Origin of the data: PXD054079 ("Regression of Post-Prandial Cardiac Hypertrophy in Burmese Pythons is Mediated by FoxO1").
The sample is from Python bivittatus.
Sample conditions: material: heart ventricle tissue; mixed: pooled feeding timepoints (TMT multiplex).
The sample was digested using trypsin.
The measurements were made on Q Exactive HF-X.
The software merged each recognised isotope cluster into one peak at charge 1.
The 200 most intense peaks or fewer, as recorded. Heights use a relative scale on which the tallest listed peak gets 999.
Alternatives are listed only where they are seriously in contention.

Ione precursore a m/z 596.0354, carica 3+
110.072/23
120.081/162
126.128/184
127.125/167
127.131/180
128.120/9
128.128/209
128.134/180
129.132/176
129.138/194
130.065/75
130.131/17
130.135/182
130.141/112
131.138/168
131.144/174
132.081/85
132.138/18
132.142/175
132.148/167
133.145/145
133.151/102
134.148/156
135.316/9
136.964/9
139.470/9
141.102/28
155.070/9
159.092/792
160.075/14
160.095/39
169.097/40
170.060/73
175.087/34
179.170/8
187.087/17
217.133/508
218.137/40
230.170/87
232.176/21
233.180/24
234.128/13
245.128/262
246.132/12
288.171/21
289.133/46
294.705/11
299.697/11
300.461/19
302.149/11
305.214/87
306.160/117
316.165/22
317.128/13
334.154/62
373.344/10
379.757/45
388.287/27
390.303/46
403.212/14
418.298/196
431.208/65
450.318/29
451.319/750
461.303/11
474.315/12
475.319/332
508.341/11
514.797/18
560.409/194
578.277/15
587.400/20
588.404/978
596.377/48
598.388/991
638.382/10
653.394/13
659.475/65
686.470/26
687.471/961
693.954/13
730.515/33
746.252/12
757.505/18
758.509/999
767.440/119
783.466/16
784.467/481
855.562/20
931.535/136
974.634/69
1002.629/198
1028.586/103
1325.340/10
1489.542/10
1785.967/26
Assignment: [TMTpro]-LGIVAPFWFK[TMTpro]
ID confidence: almost certain
Matched intensity: 92%; Cleavages seen: 9 of 9; Protein's organism: Python bivittatus; Neutral mass: 1785.084 Da; Order not shown by the fragments: none
Marked peaks: 451.319: y1; 598.388: y2; 299.697: y2^2; 784.467: y3; 931.535: y4; 1028.586: y5; 514.797: y5^2; 418.298: b1; 475.319: b2; 588.404: b3; 687.471: b4; 758.509: b5; 855.562: b6; 1002.629: b7; 767.440: y3-NH3; 390.303: a1; 560.409: a3; 659.475: a4; 730.515: a5; 974.634: a7; 141.102: internal-AP-CO; 169.097: internal-AP; 217.133: internal-PF-CO; 245.128: internal-PF; 306.160: internal-FW-CO; 316.165: internal-APF; 334.154: internal-FW; 431.208: internal-PFW; 578.277: internal-PFWF; 120.081: immonium F; 159.092: immonium W; 305.214: tag ion; 126.128: reporter; 127.125: reporter; 127.131: reporter; 128.128: reporter; 128.134: reporter; 129.132: reporter; 129.138: reporter; 130.131: reporter; 130.135: reporter; 130.141: reporter; 131.138: reporter; 131.144: reporter; 132.138: reporter; 132.142: reporter; 132.148: reporter; 133.145: reporter; 133.151: reporter; 134.148: reporter; 160.095: immonium W 13C; 218.137: internal-PF-CO 13C; 246.132: internal-PF 13C